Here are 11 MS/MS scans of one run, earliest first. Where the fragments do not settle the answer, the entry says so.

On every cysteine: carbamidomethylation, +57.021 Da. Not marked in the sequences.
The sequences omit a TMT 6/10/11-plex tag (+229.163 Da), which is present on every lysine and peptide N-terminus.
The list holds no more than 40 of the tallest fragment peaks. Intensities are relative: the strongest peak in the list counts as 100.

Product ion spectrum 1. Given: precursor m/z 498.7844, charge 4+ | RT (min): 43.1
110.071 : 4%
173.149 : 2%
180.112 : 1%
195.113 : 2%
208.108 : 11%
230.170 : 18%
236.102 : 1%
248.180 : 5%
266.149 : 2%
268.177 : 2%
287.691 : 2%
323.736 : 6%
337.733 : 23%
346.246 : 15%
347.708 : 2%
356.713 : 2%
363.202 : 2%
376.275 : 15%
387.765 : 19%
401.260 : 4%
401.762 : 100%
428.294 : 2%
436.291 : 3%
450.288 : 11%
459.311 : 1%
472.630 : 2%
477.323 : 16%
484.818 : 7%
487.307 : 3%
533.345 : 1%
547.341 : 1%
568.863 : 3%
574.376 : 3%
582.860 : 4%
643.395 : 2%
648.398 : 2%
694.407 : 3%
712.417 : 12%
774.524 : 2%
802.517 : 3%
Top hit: SKQPPPASS[+79.9663]PTK (85%); alternatively SKQPPPAS[+79.9663]SPTK (10%)
Modifications: phosphorylation on S9
Species: Homo sapiens
Marked peaks, assuming the first: 401.762: b3++, 337.733: b2++, 230.170: cleaved tag, 477.323: y2, 376.275: y1, 450.288: b4++, 582.860: b7++, 802.517: b3, 574.376: y3, 195.113: int(PP), 287.691: y3++, 363.202: int(PPPA), 643.395: y4-H3PO4, 266.149: int(PPA), 774.524: a3, 459.311: y2-H2O, 547.341: b6++

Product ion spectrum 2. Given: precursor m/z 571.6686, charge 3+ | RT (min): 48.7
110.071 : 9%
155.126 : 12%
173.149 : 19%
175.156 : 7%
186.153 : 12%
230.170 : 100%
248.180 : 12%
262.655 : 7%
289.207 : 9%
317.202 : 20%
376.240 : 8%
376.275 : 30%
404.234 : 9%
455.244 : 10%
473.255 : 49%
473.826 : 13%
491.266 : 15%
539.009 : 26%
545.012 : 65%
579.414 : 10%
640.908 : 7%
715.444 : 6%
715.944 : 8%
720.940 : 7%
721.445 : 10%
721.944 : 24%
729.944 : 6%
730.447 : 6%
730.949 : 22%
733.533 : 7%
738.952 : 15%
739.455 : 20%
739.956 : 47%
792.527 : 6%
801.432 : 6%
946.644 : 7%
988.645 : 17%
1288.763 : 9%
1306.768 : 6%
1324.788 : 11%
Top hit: SSS[+79.9663]PVNVKK (98%)
Modifications: phosphorylation on S3
Species: Homo sapiens
Marked peaks: 230.170: cleaved tag, 473.255: b3-H3PO4, 376.275: y1, 539.009: p-H3PO4+++, 317.202: b1, 473.826: y4++, 404.234: b2, 289.207: a1, 376.240: a2, 733.533: y2, 946.644: y4

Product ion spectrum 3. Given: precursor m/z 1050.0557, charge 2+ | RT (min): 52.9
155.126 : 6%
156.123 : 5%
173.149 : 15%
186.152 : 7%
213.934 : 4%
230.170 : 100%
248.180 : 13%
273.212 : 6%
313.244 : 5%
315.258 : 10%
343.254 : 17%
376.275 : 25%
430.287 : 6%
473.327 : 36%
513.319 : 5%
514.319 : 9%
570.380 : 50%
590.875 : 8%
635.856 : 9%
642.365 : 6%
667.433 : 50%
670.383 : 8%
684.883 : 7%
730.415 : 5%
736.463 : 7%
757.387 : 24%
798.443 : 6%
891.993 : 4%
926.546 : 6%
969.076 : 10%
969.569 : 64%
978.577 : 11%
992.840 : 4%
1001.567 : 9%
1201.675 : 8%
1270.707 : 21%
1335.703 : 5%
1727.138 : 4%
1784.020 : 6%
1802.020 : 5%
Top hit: LSM[+15.9949]EDSKS[+79.9663]PPPK (80%); alternatively LSM[+15.9949]EDS[+79.9663]KSPPPK (20%)
Species: Homo sapiens
Marked peaks, assuming the first: 230.170: cleaved tag, 570.380: y3, 667.433: y4, 473.327: y2, 376.275: y1, 757.387: b5-CH4SO, 343.254: b1, 315.258: a1, 1201.675: b7-CH4SO, 590.875: y7-H3PO4++, 642.365: b4-CH4SO, 430.287: b2

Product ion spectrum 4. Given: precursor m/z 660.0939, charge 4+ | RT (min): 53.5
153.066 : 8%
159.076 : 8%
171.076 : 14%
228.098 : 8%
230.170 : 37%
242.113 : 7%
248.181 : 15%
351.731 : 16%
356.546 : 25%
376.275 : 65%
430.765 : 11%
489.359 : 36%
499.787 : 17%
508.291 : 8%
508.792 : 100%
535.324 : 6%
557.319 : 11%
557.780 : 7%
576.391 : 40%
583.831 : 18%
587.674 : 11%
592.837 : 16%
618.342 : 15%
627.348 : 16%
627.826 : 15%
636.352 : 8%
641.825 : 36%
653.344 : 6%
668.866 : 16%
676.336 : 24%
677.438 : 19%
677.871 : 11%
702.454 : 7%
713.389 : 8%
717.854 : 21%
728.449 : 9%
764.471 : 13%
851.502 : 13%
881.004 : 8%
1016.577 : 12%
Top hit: KDASSS[+79.9663]PASTASSASSTSLK (65%); alternatively KDASS[+79.9663]SPASTASSASSTSLK (30%)
Species: Homo sapiens
Marked peaks, assuming the first: 508.792: b6-H3PO4++, 376.275: y1, 576.391: y3, 230.170: cleaved tag, 489.359: y2, 641.825: b8++, 676.336: b9-H2O++, 677.438: y4, 351.731: b2++, 592.837: b8-H3PO4++, 851.502: y6, 764.471: y5, 1016.577: b6-H3PO4, 557.319: b7-H3PO4++, 430.765: b4++, 636.352: b9-H3PO4++, 159.076: int(AS), 702.454: b2, 557.780: b6++

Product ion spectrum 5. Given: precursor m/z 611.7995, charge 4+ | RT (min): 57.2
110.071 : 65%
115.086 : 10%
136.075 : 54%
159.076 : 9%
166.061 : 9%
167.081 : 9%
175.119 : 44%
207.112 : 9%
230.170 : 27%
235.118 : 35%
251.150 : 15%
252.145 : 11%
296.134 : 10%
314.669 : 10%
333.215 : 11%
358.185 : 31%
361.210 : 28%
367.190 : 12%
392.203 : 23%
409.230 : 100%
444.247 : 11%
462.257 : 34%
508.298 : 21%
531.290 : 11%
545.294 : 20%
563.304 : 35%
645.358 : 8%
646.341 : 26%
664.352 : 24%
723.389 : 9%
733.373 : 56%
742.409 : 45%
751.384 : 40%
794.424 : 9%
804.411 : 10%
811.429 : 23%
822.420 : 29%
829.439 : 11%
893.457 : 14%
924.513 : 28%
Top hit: MTTTSAAAYGTHLS[+79.9663]PHVPHR (99%)
Modifications: phosphorylation on S14
Species: Homo sapiens
Marked peaks: 409.230: y3, 110.071: imm H, 733.373: b5-H2O, 136.075: imm Y, 742.409: y6, 175.119: y1, 751.384: b5, 235.118: int(PH), 563.304: b3, 462.257: b2, 822.420: b6, 924.513: y8-H3PO4, 361.210: b1, 230.170: cleaved tag, 646.341: b4-H2O, 664.352: b4, 811.429: y7-H3PO4, 392.203: y3-NH3, 508.298: y4, 545.294: b3-H2O, 251.150: int(HL), 893.457: b7, 531.290: y9-H3PO4++, 444.247: b2-H2O, 333.215: a1, 804.411: b6-H2O, 296.134: int(GTH), 314.669: y5-NH3++, 159.076: int(SA), 723.389: a5, 794.424: a6, 645.358: y5

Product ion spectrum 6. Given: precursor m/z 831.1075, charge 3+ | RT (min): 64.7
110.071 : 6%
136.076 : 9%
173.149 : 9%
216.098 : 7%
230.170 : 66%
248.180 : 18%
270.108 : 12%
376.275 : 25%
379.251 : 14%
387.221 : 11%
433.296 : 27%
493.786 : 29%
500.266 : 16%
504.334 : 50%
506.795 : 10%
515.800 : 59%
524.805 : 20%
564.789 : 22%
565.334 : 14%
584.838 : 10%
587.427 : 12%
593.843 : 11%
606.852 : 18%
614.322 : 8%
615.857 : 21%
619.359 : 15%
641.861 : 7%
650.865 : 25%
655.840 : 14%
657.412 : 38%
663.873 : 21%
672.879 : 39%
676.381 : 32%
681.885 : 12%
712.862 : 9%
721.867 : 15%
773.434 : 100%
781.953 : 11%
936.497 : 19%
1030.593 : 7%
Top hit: KTS[+79.9663]ASDVTNIYPGDAGK (75%); alternatively KT[+79.9663]SASDVTNIYPGDAGK (20%)
Species: Homo sapiens
Marked peaks, assuming the first: 773.434: y6, 230.170: cleaved tag, 515.800: b6-H3PO4++, 504.334: y3, 672.879: b9-H3PO4++, 676.381: y5, 433.296: y2, 376.275: y1, 564.789: b6++, 615.857: b8-H3PO4++, 936.497: y7, 619.359: y4, 721.867: b9++, 379.251: b3-H3PO4++, 655.840: b8-H2O++, 565.334: b7-H3PO4++, 270.108: int(PGD), 587.427: b1, 387.221: y6++, 712.862: b9-H2O++, 136.076: imm Y, 614.322: b7++, 216.098: int(TN), 1030.593: b6-H3PO4

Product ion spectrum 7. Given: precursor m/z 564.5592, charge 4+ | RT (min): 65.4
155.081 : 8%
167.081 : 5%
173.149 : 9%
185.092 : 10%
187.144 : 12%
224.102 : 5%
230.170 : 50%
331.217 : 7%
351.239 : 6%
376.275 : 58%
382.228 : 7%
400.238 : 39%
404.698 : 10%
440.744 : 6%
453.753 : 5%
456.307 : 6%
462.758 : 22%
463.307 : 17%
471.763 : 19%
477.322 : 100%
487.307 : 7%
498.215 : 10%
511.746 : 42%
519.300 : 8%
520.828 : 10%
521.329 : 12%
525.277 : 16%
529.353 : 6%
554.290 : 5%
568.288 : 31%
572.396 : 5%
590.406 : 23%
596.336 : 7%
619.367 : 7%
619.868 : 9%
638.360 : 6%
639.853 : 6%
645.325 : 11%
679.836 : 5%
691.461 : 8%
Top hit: TS[+79.9663]PGRVDLPGSSTTLTK (98%)
Modifications: phosphorylation on S2
Species: Homo sapiens
Marked peaks: 477.322: y2, 376.275: y1, 230.170: cleaved tag, 511.746: b7++, 400.238: b2-H3PO4, 568.288: b8++, 590.406: y3, 462.758: b7-H3PO4++, 525.277: int(PGRVD), 645.325: b10++, 498.215: b2, 404.698: b5++, 519.300: b8-H3PO4++, 155.081: int(PG), 596.336: b10-H3PO4++, 331.217: b1, 638.360: int(PGRVDL), 639.853: b11-H3PO4++, 679.836: b11-H2O++, 572.396: y3-H2O

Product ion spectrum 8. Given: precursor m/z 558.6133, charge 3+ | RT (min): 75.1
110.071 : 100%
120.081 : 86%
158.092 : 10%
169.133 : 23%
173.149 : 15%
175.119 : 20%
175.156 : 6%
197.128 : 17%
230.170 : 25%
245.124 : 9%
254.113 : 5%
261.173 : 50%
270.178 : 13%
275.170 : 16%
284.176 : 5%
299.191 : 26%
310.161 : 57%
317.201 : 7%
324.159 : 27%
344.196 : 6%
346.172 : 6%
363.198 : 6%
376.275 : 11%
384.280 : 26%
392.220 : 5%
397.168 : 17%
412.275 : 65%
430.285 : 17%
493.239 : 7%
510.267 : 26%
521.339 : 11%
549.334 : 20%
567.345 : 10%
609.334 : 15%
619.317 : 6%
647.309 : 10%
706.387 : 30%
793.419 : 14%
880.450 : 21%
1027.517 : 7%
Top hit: S[+79.9663]IHFSSPVFTSR (99%)
Modifications: phosphorylation on S1
Species: Homo sapiens
Marked peaks: 110.071: imm H, 120.081: imm F, 412.275: b2-H3PO4, 706.387: y6, 324.159: b3++, 510.267: y4, 230.170: cleaved tag, 169.133: int(PV-CO), 880.450: y8, 549.334: b3-H3PO4, 175.119: y1, 197.128: int(PV), 397.168: b1, 275.170: b3-H3PO4++, 609.334: y5, 793.419: y7, 158.092: y1-NH3, 647.309: b3, 245.124: y2-NH3, 1027.517: y9, 493.239: y4-NH3, 346.172: y3-NH3, 363.198: y3, 619.317: a3, 344.196: int(PVF), 392.220: b5-H3PO4++

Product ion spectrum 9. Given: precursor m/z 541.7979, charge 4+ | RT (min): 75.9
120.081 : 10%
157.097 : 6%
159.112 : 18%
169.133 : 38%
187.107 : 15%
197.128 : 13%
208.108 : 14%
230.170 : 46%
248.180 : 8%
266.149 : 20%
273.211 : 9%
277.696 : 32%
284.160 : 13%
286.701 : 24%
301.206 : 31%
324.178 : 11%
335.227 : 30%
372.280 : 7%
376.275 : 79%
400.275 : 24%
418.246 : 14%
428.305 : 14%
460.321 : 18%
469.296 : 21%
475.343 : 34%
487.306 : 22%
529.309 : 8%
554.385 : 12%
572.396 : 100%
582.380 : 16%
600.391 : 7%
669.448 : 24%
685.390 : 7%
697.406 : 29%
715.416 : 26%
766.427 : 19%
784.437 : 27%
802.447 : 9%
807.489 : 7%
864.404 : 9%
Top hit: AVSLDSPVSVGSS[+79.9663]PPVK (60%); alternatively AVSLDSPVS[+79.9663]VGSSPPVK (15%); alternatively AVSLDS[+79.9663]PVSVGSSPPVK (15%); alternatively AVSLDSPVSVGS[+79.9663]SPPVK (10%)
Species: Homo sapiens
Marked peaks, assuming the first: 572.396: y3, 376.275: y1, 230.170: cleaved tag, 169.133: int(PV-CO), 475.343: y2, 301.206: b1, 335.227: y4++, 697.406: b5-H2O, 784.437: b6-H2O, 715.416: b5, 400.275: b2, 669.448: y4, 286.701: y3++, 487.306: b3, 469.296: b3-H2O, 266.149: int(SPV-H2O), 159.112: int(VS-CO), 582.380: b4-H2O, 187.107: int(VS), 197.128: int(PV), 284.160: int(SPV), 554.385: y3-H2O, 273.211: a1, 802.447: b6, 600.391: b4, 372.280: a2, 157.097: int(VG)

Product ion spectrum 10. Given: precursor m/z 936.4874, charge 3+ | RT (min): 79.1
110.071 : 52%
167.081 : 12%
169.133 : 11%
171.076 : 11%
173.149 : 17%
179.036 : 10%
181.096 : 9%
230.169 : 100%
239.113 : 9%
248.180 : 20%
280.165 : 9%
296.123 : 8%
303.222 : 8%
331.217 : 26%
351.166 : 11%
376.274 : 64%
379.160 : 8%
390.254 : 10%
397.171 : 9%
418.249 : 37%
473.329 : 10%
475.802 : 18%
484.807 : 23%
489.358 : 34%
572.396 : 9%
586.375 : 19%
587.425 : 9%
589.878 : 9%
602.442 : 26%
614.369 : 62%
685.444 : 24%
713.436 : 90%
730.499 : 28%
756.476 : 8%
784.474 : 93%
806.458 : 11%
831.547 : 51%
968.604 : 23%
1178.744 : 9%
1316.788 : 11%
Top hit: TSPVVAPTS[+79.9663]EPSS[+79.9663]PLHTQLLK (35%); alternatively TSPVVAPT[+79.9663]SEPSS[+79.9663]PLHTQLLK (20%); alternatively TSPVVAPTSEPS[+79.9663]S[+79.9663]PLHTQLLK (20%); alternatively TSPVVAPTS[+79.9663]EPS[+79.9663]SPLHTQLLK (10%)
Species: Homo sapiens
Marked peaks, assuming the first: 230.169: cleaved tag, 784.474: b6, 713.436: b5, 376.274: y1, 614.369: b4, 110.071: imm H, 831.547: y5, 418.249: b2, 489.358: y2, 730.499: y4, 331.217: b1, 602.442: y3, 685.444: a5, 484.807: y6++, 968.604: y6, 586.375: a4, 475.802: y6-H2O++, 390.254: a2, 239.113: int(HT), 1178.744: y8, 589.878: y8++, 756.476: a6, 303.222: a1

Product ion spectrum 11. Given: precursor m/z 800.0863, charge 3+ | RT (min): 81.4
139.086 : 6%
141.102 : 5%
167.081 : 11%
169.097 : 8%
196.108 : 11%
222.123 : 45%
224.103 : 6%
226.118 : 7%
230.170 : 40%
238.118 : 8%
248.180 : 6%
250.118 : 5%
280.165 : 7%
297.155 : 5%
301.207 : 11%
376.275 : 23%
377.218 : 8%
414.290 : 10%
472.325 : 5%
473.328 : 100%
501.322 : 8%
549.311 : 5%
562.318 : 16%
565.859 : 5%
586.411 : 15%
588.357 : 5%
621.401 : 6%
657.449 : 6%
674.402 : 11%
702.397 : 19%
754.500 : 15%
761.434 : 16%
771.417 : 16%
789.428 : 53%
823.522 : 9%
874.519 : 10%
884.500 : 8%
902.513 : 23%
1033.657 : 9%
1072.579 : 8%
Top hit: ALSSGGSITS[+79.9663]PPLS[+79.9663]PALPK (90%); alternatively ALSSGGSIT[+79.9663]SPPLS[+79.9663]PALPK (10%)
Modifications: phosphorylation on S10 and phosphorylation on S14
Species: Homo sapiens
Marked peaks, assuming the first: 473.328: y2, 789.428: b7, 230.170: cleaved tag, 376.275: y1, 902.513: b8, 702.397: b6, 761.434: a7, 771.417: b7-H2O, 754.500: y5, 586.411: y3, 674.402: a6, 301.207: b1, 414.290: b2, 874.519: a8, 823.522: y6-H3PO4, 1033.657: y8-H3PO4, 501.322: b3, 884.500: b8-H2O, 169.097: int(PA), 1072.579: b10-H3PO4, 657.449: y4, 565.859: y9-H3PO4++, 141.102: int(PA-CO), 588.357: b4

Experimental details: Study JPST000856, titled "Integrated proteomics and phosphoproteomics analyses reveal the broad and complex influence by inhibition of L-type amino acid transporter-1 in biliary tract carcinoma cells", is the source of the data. The sample analysed here came from Homo sapiens. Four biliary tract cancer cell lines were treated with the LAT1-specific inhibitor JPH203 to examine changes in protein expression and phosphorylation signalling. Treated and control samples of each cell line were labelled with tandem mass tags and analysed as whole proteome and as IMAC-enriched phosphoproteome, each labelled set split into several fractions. Digestion protease: trypsin. The peptides were measured on Q Exactive.